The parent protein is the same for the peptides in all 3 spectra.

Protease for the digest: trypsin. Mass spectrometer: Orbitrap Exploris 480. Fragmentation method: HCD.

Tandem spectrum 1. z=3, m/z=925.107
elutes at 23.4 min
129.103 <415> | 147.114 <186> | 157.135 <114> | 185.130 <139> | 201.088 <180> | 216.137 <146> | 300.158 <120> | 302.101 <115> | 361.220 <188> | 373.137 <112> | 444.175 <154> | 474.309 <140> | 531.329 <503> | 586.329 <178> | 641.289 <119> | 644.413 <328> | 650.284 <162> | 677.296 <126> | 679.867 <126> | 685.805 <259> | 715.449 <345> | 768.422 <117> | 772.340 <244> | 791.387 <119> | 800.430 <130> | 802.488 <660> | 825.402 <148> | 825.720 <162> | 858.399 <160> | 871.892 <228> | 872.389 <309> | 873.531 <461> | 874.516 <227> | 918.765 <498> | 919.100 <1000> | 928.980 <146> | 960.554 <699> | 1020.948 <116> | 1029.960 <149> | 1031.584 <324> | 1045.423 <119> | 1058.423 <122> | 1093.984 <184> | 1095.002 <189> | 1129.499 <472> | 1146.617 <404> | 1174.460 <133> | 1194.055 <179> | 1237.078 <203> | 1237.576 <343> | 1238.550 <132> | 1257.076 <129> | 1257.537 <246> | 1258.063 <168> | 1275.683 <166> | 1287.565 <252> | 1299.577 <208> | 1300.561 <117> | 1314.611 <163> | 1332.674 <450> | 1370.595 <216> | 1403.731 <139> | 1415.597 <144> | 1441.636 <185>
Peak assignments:
* 919.100 = prec-H2O^3
* 960.554 = y10
* 802.488 = y8
* 531.329 = y5
* 873.531 = y9
* 1332.674 = y14
* 1146.617 = y12
* 715.449 = y7
* 644.413 = y6
* 1031.584 = y11
* 685.805 = b14^2
* 1370.595 = b14
* 1299.577 = b13
* 361.220 = y3
* 1441.636 = b15
* 1194.055 = y25-NH3^2
* 1275.683 = y13
* 650.284 = b13^2
* 1029.960 = b22^2
* 474.309 = y4
* 1403.731 = y15
* 185.130 = b2
* 677.296 = b14-NH3^2
* 641.289 = b13-H2O^2
* 768.422 = b8
* 1020.948 = b22-H2O^2
* 302.101 = int GDE
* 157.135 = a2
* 373.137 = int DDAA
Matches: {"LAQGGRGQGDEDDAAGEDASASALGLSVR": "secure, 99%"}

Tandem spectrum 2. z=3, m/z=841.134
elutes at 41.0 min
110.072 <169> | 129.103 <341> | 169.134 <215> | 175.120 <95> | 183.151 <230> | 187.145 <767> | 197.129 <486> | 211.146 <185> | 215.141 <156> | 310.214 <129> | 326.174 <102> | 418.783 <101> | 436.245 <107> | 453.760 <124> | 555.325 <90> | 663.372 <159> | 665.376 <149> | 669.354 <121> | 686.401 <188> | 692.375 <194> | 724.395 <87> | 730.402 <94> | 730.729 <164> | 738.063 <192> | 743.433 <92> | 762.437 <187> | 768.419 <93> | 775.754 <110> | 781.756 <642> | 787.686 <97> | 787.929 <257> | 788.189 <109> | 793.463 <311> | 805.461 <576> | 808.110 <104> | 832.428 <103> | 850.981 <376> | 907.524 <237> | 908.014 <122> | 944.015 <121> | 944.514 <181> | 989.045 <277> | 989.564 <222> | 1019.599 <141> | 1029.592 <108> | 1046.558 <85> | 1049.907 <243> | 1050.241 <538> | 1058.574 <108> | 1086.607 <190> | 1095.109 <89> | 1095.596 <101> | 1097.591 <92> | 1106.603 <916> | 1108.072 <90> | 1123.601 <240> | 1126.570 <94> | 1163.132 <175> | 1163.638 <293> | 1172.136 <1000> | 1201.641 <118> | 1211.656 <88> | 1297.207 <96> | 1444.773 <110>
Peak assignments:
* 1106.603 = y21^2
* 197.129 = b2
* 129.103 = y1-H2O
* 1163.638 = y22^2 13C
* 169.134 = a2
* 738.063 = y21^3
* 1086.607 = y11
* 762.437 = y7
* 944.514 = y18^2 13C
* 1163.132 = y22^2
* 663.372 = y6
* 665.376 = y13^2
* 310.214 = b3
* 944.015 = y18^2
* 1201.641 = y12
* 1444.773 = y14
* 1029.592 = y10
* 436.245 = y4
* 808.110 = y23^3
* 326.174 = int LPD
* 1097.591 = y21-H2O^2
* 1211.656 = y23^2
Matches: {"VPLPDITELVDKDGPAVVNISTTK": "secure, 99%"}

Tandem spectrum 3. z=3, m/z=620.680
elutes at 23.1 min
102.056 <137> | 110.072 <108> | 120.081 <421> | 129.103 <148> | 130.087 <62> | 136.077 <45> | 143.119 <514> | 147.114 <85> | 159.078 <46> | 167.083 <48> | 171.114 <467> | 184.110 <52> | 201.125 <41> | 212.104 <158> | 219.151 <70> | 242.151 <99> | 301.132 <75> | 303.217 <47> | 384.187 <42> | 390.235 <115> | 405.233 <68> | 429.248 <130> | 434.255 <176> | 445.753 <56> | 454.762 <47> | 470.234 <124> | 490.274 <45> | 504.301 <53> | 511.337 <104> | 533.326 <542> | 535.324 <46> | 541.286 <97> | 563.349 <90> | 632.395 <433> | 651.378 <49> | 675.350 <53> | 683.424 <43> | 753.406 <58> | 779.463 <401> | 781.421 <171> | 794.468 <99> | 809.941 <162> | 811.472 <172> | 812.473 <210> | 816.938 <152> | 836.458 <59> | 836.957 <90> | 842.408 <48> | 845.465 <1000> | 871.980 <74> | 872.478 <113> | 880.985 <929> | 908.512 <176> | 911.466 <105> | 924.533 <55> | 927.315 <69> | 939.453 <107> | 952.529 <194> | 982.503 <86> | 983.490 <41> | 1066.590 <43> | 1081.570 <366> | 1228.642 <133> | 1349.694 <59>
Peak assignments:
* 845.465 = y15^2
* 880.985 = y16^2
* 533.326 = y4
* 143.119 = a2
* 171.114 = b2
* 632.395 = y5
* 120.081 = imm F
* 779.463 = y6
* 1081.570 = b11
* 952.529 = b10
* 434.255 = y3
* 908.512 = y7
* 809.941 = y14^2
* 129.103 = y1-H2O
* 102.056 = imm E
* 1228.642 = b12
* 390.235 = y6^2
* 872.478 = y16-NH3^2
* 511.337 = b5
* 794.468 = b8
* 242.151 = b3
* 541.286 = b11^2
* 836.957 = y15-NH3^2
* 147.114 = y1
* 871.980 = y16-H2O^2
* 130.087 = y1-NH3
* 836.458 = y15-H2O^2
* 1349.694 = y12
* 753.406 = y13^2
* 445.753 = y7-H2O^2
* 924.533 = a10
* 675.350 = y12^2
* 303.217 = y2
* 454.762 = y7^2
* 159.078 = int SA
* 490.274 = y8^2
* 1066.590 = y9
Matches: {"VAAIRPGESAEFVVMRK": "secure, 99%"}

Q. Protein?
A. Probable periplasmic serine endoprotease DegP-like (C3Y92_07075, A0A4P6HKI1, Solidesulfovibrio carbinolicus).

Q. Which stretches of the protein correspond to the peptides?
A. VPLPDITELVDKDGPAVVNISTTK (26-49), VAAIRPGESAEFVVMRK (335-351), LAQGGRGQGDEDDAAGEDASASALGLSVR (369-397).

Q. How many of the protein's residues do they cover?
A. That is 70 of 486 residues, so 14%.